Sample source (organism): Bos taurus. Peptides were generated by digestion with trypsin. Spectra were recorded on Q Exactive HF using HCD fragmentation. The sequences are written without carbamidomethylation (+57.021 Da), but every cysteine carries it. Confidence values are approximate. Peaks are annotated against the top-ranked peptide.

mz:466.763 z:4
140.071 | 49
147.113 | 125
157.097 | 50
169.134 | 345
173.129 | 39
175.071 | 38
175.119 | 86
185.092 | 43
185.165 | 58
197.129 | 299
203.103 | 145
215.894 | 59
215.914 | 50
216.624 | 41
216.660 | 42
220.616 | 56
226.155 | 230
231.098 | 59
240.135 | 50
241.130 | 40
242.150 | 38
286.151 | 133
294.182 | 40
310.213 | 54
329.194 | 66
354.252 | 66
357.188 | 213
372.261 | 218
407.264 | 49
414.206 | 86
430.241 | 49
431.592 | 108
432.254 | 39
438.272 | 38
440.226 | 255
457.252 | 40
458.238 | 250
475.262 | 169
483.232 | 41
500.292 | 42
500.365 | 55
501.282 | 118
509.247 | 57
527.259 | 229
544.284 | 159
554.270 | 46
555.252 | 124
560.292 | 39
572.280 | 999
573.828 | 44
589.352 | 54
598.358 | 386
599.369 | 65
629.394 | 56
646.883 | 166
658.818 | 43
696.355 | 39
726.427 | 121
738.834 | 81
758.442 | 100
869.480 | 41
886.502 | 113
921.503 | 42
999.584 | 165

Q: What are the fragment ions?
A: 147.113 (y1 +K) | 372.261 (y3 +PK) | 629.394 (y5 +EK) | 758.442 (y6 +E) | 886.502 (y7 +Q) | 999.584 (y8 +I) | 500.292 (y8++) | 598.358 (y10++ +PV) | 646.883 (y11++ +P) | 431.592 (y11+++) | 286.151 (b2 +RE) | 357.188 (b3 +A) | 458.238 (b4 +T) | 572.280 (b5 +N) | 354.252 (y3-H2O) | 869.480 (y7-NH3) | 589.352 (y10-H2O++) | 440.226 (b4-H2O) | 220.616 (b4-H2O++) | 554.270 (b5-H2O) | 555.252 (b5-NH3) | 329.194 (a3) | 430.241 (a4) | 544.284 (a5) | 169.134 (internal-PV-CO) | 197.129 (internal-PV) | 226.155 (internal-KP) | 242.150 (internal-IQ) | 294.182 (internal-PPV) | 310.213 (internal-PVI) | 407.264 (internal-PPVI) | 438.272 (internal-PVIQ) | 696.355 (internal-PVIQEE)

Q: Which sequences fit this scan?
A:
1) REATNPPVIQEEKPKK, 0.99

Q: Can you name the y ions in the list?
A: y1, y3, y5, y6, y7, y8, y10 and y11.

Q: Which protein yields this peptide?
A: Protein disulfide-isomerase A3 (PDIA3, P38657), residues 482 to 497.

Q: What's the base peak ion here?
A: The ion b5 accounts for m/z 572.280: the first 5 residues (REATN), charge 1+.